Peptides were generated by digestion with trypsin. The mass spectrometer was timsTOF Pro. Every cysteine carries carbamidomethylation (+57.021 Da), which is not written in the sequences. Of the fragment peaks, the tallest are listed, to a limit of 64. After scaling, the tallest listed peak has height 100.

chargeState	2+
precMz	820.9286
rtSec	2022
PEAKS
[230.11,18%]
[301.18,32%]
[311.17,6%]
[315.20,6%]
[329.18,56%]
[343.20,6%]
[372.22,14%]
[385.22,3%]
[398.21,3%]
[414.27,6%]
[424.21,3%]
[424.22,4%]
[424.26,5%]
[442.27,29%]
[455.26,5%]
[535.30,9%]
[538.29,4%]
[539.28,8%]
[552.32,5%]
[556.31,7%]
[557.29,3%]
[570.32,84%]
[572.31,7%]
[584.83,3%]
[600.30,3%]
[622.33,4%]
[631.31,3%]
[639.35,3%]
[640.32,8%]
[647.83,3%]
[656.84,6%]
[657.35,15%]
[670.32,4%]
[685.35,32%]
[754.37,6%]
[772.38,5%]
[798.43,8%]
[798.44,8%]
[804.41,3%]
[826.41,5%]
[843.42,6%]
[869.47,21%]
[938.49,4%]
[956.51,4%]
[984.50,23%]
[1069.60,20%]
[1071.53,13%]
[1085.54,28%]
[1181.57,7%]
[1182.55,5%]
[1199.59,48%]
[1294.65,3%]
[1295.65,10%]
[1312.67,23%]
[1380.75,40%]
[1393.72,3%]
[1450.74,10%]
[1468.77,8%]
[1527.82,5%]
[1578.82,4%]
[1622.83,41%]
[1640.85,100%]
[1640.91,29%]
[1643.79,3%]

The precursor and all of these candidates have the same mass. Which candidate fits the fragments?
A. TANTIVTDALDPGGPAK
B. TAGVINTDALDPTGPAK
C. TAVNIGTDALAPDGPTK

Select B (TAGVINTDALDPTGPAK). b and y ions that find a matching peak: 3 for A, 22 for B and 12 for C.

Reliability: 99%
Marked peaks: 315.20 is y3 | 372.22 is y4 | 570.32 is y6 | 685.35 is y7 | 798.44 is y8 | 869.47 is y9 | 984.50 is y10 | 1085.54 is y11 | 1199.59 is y12 | 600.30 is y12(2+) | 1312.67 is y13 | 656.84 is y13(2+) | 1468.77 is y15 | 230.11 is b3 | 329.18 is b4 | 442.27 is b5 | 556.31 is b6 | 657.35 is b7 | 772.38 is b8 | 843.42 is b9 | 956.51 is b10 | 1071.53 is b11 | 455.26 is y5-H2O | 552.32 is y6-H2O | 1181.57 is y12-H2O | 1182.55 is y12-NH3 | 1294.65 is y13-H2O | 1295.65 is y13-NH3 | 647.83 is y13-H2O(2+) | 1393.72 is y14-H2O | 1450.74 is y15-H2O | 311.17 is b4-H2O | 424.26 is b5-H2O | 538.29 is b6-H2O | 539.28 is b6-NH3 | 639.35 is b7-H2O | 640.32 is b7-NH3 | 754.37 is b8-H2O | 938.49 is b10-H2O | 301.18 is a4 | 414.27 is a5 | 1640.85 is precursor